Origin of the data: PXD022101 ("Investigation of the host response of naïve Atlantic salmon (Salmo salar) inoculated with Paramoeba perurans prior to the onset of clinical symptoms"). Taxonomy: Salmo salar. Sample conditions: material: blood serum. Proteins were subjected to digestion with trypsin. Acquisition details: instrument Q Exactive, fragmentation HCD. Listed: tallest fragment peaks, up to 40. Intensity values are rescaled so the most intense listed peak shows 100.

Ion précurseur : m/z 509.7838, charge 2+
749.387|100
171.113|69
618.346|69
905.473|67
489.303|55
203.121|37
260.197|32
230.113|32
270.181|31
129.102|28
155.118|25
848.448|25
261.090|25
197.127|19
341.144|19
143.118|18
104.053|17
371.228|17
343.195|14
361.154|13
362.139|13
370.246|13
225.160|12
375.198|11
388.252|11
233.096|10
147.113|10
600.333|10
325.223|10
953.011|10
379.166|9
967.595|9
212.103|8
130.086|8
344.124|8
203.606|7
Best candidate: LGVMETQLK (prob. 99%)
Modifications: none
Elemental formula: C44H79N11O14S
Precursor error: +0.2 ppm
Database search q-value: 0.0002
Ion assignments: 147.113 is y1 | 260.197 is y2 | 388.252 is y3 | 489.303 is y4 | 618.346 is y5 | 749.387 is y6 | 375.198 is y6++ | 848.448 is y7 | 905.473 is y8 | 171.113 is b2 | 270.181 is b3 | 129.102 is y1-H2O | 130.086 is y1-NH3 | 370.246 is y3-H2O | 371.228 is y3-NH3 | 600.333 is y5-H2O | 143.118 is a2 | 212.103 is internal TQ-H2O | 230.113 is internal TQ | 233.096 is internal ME-CO | 261.090 is internal ME | 343.195 is internal TQL | 362.139 is internal MET | 104.053 is imm M